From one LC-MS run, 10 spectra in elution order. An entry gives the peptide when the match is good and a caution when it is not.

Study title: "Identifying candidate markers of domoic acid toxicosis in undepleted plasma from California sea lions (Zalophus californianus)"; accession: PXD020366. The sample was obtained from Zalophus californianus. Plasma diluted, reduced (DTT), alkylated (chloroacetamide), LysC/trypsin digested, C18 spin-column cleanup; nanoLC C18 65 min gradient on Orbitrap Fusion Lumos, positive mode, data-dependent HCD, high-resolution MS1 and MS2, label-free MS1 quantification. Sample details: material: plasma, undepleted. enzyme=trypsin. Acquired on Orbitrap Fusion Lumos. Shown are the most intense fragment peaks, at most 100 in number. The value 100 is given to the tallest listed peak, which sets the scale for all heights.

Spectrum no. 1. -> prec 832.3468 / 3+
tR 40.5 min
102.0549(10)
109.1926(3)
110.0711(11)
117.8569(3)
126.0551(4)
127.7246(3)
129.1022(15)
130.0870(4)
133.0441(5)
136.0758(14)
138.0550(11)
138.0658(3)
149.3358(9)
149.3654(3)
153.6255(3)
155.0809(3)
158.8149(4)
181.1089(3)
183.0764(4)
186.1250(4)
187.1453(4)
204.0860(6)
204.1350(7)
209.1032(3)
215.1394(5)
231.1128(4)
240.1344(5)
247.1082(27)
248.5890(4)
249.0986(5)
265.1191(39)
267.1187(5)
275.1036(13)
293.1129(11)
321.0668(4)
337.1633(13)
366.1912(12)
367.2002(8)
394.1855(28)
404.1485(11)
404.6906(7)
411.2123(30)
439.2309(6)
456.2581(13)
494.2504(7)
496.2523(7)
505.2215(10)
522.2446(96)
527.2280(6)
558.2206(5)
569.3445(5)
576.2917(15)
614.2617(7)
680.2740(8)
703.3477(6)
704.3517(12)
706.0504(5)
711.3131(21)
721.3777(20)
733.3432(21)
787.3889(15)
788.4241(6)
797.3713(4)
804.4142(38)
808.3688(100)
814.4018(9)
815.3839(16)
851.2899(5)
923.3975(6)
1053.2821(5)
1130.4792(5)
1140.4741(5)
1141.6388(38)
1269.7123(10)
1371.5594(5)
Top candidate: EYEATLEKC(+57.02)C(+57.02)ATDDPPSC(+57.02)YGK at M+1
Confidence in the match: good
Modified residues: carbamidomethylation on C9, carbamidomethylation on C10 and carbamidomethylation on C18; Cleavages seen: 8 of 20; Organism: Zalophus californianus
Identified fragments: 808.3688 y7 | 265.1191 a2 | 711.3131 y6 | 129.1022 y1-H2O | 136.0758 imm(Y) | 275.1036 b2-H2O | 404.1485 b3-H2O | 293.1129 b2 | 102.0549 a1 | 367.2002 y3 | 404.6906 y7^2+ | 614.2617 y5 | 204.1350 y2 | 923.3975 y8 | 527.2280 y4 | 133.0441 imm(C(cam)) | 186.1250 y2-H2O | 130.0870 y1-NH3

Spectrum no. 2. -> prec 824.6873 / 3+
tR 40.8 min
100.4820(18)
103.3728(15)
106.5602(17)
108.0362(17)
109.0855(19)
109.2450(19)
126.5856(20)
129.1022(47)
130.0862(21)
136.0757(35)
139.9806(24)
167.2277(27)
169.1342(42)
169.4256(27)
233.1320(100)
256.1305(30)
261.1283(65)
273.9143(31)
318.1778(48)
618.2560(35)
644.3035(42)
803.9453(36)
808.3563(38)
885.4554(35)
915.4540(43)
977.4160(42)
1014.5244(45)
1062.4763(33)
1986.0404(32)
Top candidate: M(+15.99)LADAPPQDHSC(+57.02)C(+57.02)SGALYYGNK at M+1
Confidence in the match: tentative
Identified fragments: 233.1320 a2 | 261.1283 b2 | 318.1778 y3 | 129.1022 y1-H2O | 644.3035 y5 | 977.4160 y17^2+ | 885.4554 y8 | 136.0757 imm(Y) | 130.0862 y1-NH3

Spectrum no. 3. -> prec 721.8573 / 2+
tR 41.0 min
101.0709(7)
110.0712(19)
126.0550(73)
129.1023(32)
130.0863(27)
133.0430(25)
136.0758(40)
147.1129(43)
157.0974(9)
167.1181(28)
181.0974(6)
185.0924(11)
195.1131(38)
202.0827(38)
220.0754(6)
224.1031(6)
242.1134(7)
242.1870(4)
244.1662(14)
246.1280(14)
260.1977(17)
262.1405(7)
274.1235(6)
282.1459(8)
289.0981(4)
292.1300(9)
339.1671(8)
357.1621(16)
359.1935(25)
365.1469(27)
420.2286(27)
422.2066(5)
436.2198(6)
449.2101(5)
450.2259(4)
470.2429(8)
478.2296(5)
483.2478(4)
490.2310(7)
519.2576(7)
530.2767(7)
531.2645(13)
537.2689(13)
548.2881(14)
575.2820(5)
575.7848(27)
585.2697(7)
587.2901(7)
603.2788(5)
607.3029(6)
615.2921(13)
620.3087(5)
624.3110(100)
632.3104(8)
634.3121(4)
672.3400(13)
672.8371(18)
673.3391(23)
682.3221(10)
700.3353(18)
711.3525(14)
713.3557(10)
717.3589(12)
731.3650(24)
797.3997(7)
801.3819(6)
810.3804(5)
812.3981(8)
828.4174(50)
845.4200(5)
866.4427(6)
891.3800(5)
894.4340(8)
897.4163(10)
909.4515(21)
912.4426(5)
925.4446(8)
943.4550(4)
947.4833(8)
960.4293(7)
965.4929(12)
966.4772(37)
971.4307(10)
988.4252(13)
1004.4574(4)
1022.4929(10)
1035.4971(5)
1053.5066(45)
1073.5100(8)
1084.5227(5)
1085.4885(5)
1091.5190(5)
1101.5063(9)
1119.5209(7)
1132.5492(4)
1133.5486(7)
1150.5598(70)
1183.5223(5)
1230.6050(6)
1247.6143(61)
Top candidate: SNYIHPVC(+57.02)LPDK
Confidence in the match: firm
Modified residues: carbamidomethylation on C8; Cleavages seen: 10 of 11; Organism: Zalophus californianus
Identified fragments: 828.4174 y7 | 147.1129 y1 | 136.0758 imm(Y) | 202.0827 b2 | 129.1023 y1-H2O | 365.1469 b3 | 130.0863 y1-NH3 | 133.0430 imm(C(cam)) | 359.1935 y3 | 731.3650 y6 | 110.0712 imm(H) | 357.1621 internal PVC(+57.02) | 615.2921 b5 | 965.4929 y8 | 713.3557 prec-NH3^2+ | 971.4307 b8 | 682.3221 internal PVC(+57.02)LPD | 947.4833 y8-H2O | 470.2429 internal PVC(+57.02)L | 632.3104 y5 | 587.2901 a5 | 262.1405 y2 | 478.2296 b4 | 1084.5227 b9 | 483.2478 y8^2+

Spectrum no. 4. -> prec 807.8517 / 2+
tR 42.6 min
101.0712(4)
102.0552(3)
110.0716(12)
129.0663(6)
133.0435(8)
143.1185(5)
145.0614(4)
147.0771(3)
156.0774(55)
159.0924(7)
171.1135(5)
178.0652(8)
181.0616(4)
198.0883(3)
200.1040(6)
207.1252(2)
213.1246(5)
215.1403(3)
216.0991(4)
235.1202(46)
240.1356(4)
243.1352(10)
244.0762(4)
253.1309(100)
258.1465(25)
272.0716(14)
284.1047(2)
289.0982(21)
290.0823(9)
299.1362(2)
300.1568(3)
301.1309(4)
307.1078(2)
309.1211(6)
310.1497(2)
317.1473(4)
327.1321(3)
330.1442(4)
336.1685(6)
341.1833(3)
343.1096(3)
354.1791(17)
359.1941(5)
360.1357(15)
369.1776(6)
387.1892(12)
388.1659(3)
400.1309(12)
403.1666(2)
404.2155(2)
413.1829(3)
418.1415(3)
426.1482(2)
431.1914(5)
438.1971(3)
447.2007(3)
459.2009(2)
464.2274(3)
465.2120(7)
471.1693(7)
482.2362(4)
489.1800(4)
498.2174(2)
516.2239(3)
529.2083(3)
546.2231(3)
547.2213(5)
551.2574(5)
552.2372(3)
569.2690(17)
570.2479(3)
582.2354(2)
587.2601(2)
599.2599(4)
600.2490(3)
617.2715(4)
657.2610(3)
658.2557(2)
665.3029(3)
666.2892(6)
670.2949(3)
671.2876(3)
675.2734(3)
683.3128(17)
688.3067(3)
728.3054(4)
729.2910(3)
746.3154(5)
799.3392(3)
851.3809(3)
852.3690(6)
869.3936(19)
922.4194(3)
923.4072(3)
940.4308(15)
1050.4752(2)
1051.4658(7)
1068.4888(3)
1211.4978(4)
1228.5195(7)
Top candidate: SGLEC(+57.02)QAWNSQTPH
Confidence in the match: firm
Modified residues: carbamidomethylation on C5; Cleavages seen: 12 of 13; Organism: Zalophus californianus
Identified fragments: 253.1309 y2 | 156.0774 y1 | 235.1202 y2-H2O | 258.1465 b3 | 289.0982 internal C(+57.02)Q | 869.3936 y7 | 683.3128 y6 | 354.1791 y3 | 569.2690 y5 | 360.1357 internal C(+57.02)QA | 940.4308 y8 | 272.0716 internal EC(+57.02)-H2O | 387.1892 b4 | 110.0716 imm(H) | 400.1309 internal EC(+57.02)Q-H2O | 243.1352 internal LE | 290.0823 internal EC(+57.02) | 133.0435 imm(C(cam)) | 159.0924 imm(W) | 1051.4658 y9-NH3 | 1228.5195 y10 | 465.2120 y4-NH3 | 666.2892 y6-NH3 | 336.1685 y3-H2O | 369.1776 b4-H2O | 852.3690 y7-NH3 | 200.1040 internal QA | 171.1135 internal GL | 431.1914 internal NSQT | 359.1941 a4 | 547.2213 b5 | 551.2574 y5-H2O | 746.3154 b7 | 143.1185 internal GL-CO | 301.1309 internal WN | 482.2362 y4 | 240.1356 b3-H2O | 317.1473 internal SQT | 145.0614 b2 | 728.3054 b7-H2O | 216.0991 internal SQ | 330.1442 internal NSQ | 101.0712 imm(Q) | 489.1800 internal EC(+57.02)QA | 1211.4978 y10-NH3 | 418.1415 internal EC(+57.02)Q | 516.2239 internal WNSQ | 923.4072 y8-NH3 | 922.4194 y8-H2O | 198.0883 internal SQ-H2O | 1068.4888 y9 | 464.2274 y4-H2O | 851.3809 y7-H2O | 300.1568 internal GLE | 675.2734 b6 | 665.3029 y6-H2O | 215.1403 internal LE-CO | 729.2910 b7-NH3 | 388.1659 internal WNS | 529.2083 b5-H2O | 799.3392 prec-NH3^2+ | 102.0552 imm(E) | 403.1666 internal LEC(+57.02) | 299.1362 internal SQT-H2O | 1050.4752 y9-H2O | 658.2557 b6-NH3 | 459.2009 internal AWNS

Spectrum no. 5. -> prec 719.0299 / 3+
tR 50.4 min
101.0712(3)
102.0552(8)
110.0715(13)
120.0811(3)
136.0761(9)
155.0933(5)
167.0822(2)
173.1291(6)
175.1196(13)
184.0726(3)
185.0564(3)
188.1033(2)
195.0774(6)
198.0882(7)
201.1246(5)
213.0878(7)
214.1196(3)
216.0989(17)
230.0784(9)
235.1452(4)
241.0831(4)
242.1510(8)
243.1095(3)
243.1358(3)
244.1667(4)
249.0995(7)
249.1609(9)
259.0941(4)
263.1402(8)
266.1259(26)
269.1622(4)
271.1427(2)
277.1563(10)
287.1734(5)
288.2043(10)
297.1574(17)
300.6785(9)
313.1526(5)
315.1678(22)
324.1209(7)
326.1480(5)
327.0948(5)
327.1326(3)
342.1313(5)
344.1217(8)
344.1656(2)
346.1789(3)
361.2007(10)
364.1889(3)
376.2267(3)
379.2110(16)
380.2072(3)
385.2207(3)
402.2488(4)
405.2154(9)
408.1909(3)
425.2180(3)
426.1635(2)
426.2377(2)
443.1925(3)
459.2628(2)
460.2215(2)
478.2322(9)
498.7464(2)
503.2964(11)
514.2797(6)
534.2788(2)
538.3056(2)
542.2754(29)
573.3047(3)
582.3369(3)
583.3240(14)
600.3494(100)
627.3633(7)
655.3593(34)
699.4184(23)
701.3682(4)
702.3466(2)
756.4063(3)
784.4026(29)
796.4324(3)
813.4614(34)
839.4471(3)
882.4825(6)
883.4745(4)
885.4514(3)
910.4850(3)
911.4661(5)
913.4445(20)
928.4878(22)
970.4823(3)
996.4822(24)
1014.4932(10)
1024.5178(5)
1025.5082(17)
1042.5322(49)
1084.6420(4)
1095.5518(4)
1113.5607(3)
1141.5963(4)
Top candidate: HQLYIEETVNN(+0.98)NVPTNLR
Confidence in the match: firm
Modified residues: deamidation on N11; Cleavages seen: 16 of 17; Organism: Zalophus californianus
Identified fragments: 600.3494 y5 | 1042.5322 y9 | 813.4614 y7 | 655.3593 b5 | 542.2754 b4 | 784.4026 b6 | 266.1259 b2 | 996.4822 b8-H2O | 699.4184 y6 | 928.4878 y8 | 315.1678 internal TVN | 913.4445 b7 | 216.0989 internal TN | 1025.5082 y9-NH3 | 297.1574 internal TVN-H2O | 379.2110 b3 | 583.3240 y5-NH3 | 110.0715 imm(H) | 175.1196 y1 | 503.2964 y4 | 361.2007 b3-H2O | 1014.4932 b8 | 288.2043 y2 | 277.1563 internal LY | 405.2154 internal QLY | 249.1609 internal LY-CO | 230.0784 internal NN(+0.98) | 136.0761 imm(Y) | 300.6785 y5^2+ | 102.0552 imm(E) | 344.1217 internal NN(+0.98)N | 242.1510 internal QL | 198.0882 internal TN-H2O | 249.0995 b2-NH3 | 627.3633 a5 | 173.1291 internal TV-CO | 514.2797 a4 | 313.1526 internal PTN | 201.1246 internal TV | 1024.5178 y9-H2O | 911.4661 y8-NH3 | 1095.5518 b9-H2O | 402.2488 y3 | 1141.5963 y10 | 241.0831 internal EE-H2O | 259.0941 internal EE | 101.0712 imm(Q) | 443.1925 internal VNN(+0.98)N | 385.2207 y3-NH3 | 796.4324 y7-NH3 | 582.3369 y5-H2O | 243.1358 internal IE | 885.4514 a7 | 756.4063 a6 | 910.4850 y8-H2O | 214.1196 internal VN | 1113.5607 b9 | 426.2377 internal PTNL | 188.1033 internal TN-CO | 498.7464 b8-H2O^2+

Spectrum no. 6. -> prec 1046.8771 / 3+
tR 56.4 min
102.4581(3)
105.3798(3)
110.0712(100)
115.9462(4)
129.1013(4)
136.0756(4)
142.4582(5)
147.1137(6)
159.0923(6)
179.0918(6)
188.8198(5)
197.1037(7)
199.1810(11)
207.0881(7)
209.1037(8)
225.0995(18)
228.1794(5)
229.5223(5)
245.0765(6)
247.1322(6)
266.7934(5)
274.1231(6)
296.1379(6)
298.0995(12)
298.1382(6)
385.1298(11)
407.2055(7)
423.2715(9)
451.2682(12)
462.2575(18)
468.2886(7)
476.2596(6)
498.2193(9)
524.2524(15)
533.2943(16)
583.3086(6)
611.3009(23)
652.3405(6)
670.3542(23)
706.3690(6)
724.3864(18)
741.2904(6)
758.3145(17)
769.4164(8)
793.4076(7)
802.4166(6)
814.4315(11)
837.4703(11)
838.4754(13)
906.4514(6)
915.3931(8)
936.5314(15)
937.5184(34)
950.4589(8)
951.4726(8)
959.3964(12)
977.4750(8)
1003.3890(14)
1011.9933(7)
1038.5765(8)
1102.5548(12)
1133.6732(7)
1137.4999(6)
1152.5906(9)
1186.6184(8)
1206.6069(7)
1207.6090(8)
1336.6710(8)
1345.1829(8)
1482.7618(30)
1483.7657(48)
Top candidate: LLSHC(+57.02)LLVTLAC(+57.02)HHPAEFTPAVHASLDK at M+1
Confidence in the match: good
Modified residues: carbamidomethylation on C5 and carbamidomethylation on C12; Cleavages seen: 13 of 27
Identified fragments: 110.0712 imm(H) | 1483.7657 y14 M+1 | 937.5184 y9 | 1482.7618 y14 | 670.3542 y6 | 611.3009 b5 | 462.2575 y4 | 225.0995 internal SH | 724.3864 b6 | 533.2943 y5 | 936.5314 b8 | 838.4754 b7 M+1 | 298.0995 internal HC(+57.02) | 451.2682 b4 | 837.4703 b7 | 385.1298 internal SHC(+57.02) | 199.1810 a2 | 423.2715 a4 | 1038.5765 y10 | 209.1037 internal HA | 1207.6090 y22^2+ | 950.4589 y17-NH3^2+ | 769.4164 y7 | 207.0881 internal SH-H2O | 197.1037 internal SH-CO | 652.3405 y6-H2O | 583.3086 a5 | 147.1137 y1 | 296.1379 internal HAS | 298.1382 internal PAE | 274.1231 internal C(+57.02)L | 706.3690 b6-H2O | 129.1013 y1-H2O

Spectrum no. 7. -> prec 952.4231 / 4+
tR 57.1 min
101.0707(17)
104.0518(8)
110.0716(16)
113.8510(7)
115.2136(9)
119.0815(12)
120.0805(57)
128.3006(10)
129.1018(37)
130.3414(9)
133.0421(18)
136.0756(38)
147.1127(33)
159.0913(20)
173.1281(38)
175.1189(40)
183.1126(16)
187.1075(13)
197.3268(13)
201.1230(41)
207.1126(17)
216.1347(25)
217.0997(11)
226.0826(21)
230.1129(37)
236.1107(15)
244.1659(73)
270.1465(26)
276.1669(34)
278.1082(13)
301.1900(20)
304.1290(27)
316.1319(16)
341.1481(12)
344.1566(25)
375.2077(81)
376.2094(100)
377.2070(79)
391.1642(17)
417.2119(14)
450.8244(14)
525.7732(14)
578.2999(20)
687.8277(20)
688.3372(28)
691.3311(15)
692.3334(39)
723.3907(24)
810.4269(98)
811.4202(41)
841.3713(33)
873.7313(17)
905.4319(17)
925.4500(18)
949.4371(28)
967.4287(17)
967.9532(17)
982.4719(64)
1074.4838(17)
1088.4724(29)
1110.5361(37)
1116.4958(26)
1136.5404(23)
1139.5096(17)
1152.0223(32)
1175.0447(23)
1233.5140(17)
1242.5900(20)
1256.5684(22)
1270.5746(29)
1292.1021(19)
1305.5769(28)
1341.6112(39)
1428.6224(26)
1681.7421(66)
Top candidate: LSSSFSITQNMFC(+57.02)AGYDSKPQDAC(+57.02)QGDSGGPHVTR at M+1
Confidence in the match: good
Modified residues: carbamidomethylation on C13 and carbamidomethylation on C24; Cleavages seen: 15 of 34; Organism: Zalophus californianus
Identified fragments: 810.4269 y8 | 1681.7421 y16 | 982.4719 y10 | 120.0805 imm(F) | 201.1230 b2 | 175.1189 y1 | 1341.6112 y13 | 136.0756 imm(Y) | 173.1281 a2 | 1110.5361 y11 | 276.1669 y2 | 841.3713 y16^2+ | 1152.0223 y22^2+ | 1270.5746 y12 | 1305.5769 y24^2+ | 1116.4958 y21^2+ | 270.1465 b3-H2O | 344.1566 internal TQN | 723.3907 y7 | 925.4500 y9 | 133.0421 imm(C(cam)) | 905.4319 y17^2+ | 101.0707 imm(Q) | 183.1126 b2-H2O | 110.0716 imm(H) | 341.1481 internal PQD | 104.0518 imm(M)

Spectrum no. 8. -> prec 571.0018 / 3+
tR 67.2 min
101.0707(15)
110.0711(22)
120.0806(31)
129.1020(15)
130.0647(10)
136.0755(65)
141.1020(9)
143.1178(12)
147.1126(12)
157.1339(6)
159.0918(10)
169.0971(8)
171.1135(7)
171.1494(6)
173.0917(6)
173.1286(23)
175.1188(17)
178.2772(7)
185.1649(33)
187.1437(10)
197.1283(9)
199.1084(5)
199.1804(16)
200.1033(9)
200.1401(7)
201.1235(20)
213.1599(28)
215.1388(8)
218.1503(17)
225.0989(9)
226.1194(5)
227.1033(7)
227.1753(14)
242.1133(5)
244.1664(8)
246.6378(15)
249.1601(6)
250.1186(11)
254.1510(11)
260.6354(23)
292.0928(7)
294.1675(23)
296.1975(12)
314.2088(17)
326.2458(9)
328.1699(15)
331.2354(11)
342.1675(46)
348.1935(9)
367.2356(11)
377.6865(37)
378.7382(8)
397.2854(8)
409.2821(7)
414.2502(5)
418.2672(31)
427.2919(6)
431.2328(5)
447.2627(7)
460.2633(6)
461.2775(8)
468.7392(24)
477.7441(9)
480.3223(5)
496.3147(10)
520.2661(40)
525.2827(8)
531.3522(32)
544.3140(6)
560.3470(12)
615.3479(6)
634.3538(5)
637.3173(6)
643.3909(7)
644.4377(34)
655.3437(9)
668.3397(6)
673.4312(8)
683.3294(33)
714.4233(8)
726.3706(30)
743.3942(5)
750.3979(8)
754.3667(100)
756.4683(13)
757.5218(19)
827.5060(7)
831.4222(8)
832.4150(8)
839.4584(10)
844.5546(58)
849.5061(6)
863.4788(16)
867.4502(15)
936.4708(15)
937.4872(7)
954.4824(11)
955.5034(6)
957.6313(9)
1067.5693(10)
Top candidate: RHPEYAISLLLSLAK
Confidence in the match: fair
Identified fragments: 754.3667 b6 | 136.0755 imm(Y) | 844.5546 y8 | 342.1675 b5^2+ | 520.2661 b4 | 377.6865 b6^2+ | 644.4377 y6 | 683.3294 b5 | 531.3522 y5 | 418.2672 y4 | 726.3706 a6 | 468.7392 b8-H2O^2+ | 294.1675 b2 | 260.6354 b4^2+ | 110.0711 imm(H) | 201.1235 y2-NH3 | 757.5218 y7 | 218.1503 y2 | 314.2088 y3-NH3 | 199.1804 internal LL-CO | 867.4502 b7 | 129.1020 y1-H2O | 936.4708 b8-H2O | 227.1753 internal LL | 147.1126 y1 | 331.2354 y3 | 954.4824 b8 | 1067.5693 b9 | 839.4584 a7 | 957.6313 y9 | 348.1935 internal YAI | 477.7441 b8^2+ | 525.2827 b9-H2O^2+ | 227.1033 internal PE | 200.1401 y2-H2O | 427.2919 internal ISLL | 199.1084 internal PE-CO

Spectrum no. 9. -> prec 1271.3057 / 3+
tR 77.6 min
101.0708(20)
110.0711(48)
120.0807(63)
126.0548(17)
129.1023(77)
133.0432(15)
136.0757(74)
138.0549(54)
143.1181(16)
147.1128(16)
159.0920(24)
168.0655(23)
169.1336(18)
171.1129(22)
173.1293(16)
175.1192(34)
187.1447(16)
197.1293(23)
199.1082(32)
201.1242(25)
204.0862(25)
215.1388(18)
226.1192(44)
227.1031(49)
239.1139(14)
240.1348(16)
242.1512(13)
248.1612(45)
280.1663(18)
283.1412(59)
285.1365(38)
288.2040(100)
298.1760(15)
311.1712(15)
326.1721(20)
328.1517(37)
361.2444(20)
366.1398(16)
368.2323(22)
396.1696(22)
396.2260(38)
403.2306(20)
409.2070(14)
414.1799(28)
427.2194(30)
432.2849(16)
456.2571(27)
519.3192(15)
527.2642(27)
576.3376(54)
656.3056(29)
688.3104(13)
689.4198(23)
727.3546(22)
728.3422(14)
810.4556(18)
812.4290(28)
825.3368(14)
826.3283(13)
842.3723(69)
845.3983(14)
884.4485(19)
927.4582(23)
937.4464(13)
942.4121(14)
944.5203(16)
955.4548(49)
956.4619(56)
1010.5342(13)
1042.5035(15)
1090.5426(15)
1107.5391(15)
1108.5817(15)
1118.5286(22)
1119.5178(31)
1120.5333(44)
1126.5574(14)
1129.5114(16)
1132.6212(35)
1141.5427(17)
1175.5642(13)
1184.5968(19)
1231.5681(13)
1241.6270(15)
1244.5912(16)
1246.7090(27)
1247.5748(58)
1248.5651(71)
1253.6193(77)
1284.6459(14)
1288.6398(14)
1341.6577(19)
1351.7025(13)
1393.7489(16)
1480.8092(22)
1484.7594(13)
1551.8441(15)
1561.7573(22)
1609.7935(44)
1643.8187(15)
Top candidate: HFEIEADIYEPQGISTLDAEASFITNDLLGSALTK at M+3
Confidence in the match: good
Could also be: HFEIEADIYEPQGISTLDAEASFITN(+0.98)DLLGSALTK at M+2 - speculative
Either deamidation, or the instrument picked a heavier isotope.
Modified residues: none; Cleavages seen: 17 of 34; Organism: Zalophus californianus
Identified fragments for the leading candidate: 129.1023 y1-H2O | 136.0757 imm(Y) | 842.3723 b7 | 120.0807 imm(F) | 283.1412 internal PQG | 1247.5748 b10 | 956.4619 b8 M+1 | 576.3376 y6 | 955.4548 b8 | 110.0711 imm(H) | 248.1612 y2 | 396.2260 internal PQGI | 285.1365 b2 | 1132.6212 y11 | 656.3056 b5 | 414.1799 b3 | 527.2642 b4 | 927.4582 a8 | 689.4198 y7 | 1118.5286 b9 | 727.3546 b6 | 396.1696 b3-H2O | 361.2444 y3 | 101.0708 imm(Q) | 432.2849 y4 | 147.1128 y1 | 519.3192 y5 | 937.4464 b8-H2O

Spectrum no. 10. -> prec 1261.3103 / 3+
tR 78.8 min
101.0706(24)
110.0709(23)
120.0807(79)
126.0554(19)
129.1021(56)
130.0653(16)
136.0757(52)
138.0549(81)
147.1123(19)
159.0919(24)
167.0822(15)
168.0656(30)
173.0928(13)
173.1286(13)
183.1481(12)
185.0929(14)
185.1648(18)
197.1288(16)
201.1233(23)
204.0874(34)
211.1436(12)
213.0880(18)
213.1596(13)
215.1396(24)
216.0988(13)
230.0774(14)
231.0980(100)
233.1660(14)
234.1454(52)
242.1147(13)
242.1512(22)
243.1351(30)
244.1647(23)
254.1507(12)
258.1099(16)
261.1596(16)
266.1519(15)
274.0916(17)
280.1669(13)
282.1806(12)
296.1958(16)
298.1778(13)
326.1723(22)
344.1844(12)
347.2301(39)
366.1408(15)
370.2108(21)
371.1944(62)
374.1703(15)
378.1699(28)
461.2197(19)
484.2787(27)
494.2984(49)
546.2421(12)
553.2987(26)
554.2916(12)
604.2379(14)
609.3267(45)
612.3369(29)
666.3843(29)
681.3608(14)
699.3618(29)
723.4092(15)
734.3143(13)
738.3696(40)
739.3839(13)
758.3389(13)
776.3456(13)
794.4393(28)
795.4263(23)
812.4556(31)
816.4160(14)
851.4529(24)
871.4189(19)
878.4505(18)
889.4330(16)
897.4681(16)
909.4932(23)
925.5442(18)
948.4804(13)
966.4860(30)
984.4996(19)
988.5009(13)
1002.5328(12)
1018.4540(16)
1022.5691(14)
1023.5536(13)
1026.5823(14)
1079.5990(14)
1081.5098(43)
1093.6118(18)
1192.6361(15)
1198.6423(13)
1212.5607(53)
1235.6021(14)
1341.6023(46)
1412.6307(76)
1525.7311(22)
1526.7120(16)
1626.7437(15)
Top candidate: LEQLQSIITATSANTELVLETLAEMDDLEDFLSK at M+1
Confidence in the match: good
Modified residues: none; Cleavages seen: 21 of 33; Organism: Zalophus californianus
Identified fragments: 231.0980 internal TE | 120.0807 imm(F) | 1412.6307 y12 | 371.1944 b3 | 129.1021 y1-H2O | 1212.5607 y10 | 234.1454 y2 | 494.2984 y4 | 1341.6023 y11 | 609.3267 y5 | 1081.5098 y9 | 738.3696 y6 | 347.2301 y3 | 812.4556 b7 | 243.1351 b2 | 966.4860 y8 | 612.3369 b5 | 699.3618 b6 | 794.4393 b7-H2O | 484.2787 b4 | 851.4529 y7 | 215.1396 a2 | 101.0706 imm(Q) | 201.1233 internal SI | 795.4263 b7-NH3 | 326.1723 internal TEL-H2O | 1525.7311 y13 | 242.1512 internal QL | 370.2108 internal QLQ | 147.1123 y1 | 925.5442 b8 | 185.1648 internal LV-CO | 213.0880 internal TE-H2O | 261.1596 internal FL | 258.1099 internal EQ | 374.1703 internal TSAN | 233.1660 internal FL-CO | 681.3608 b6-H2O | 1026.5823 b9 | 173.1286 internal SI-CO | 173.0928 internal TA | 948.4804 y8-H2O | 216.0988 internal QS | 213.1596 internal LV | 344.1844 internal TEL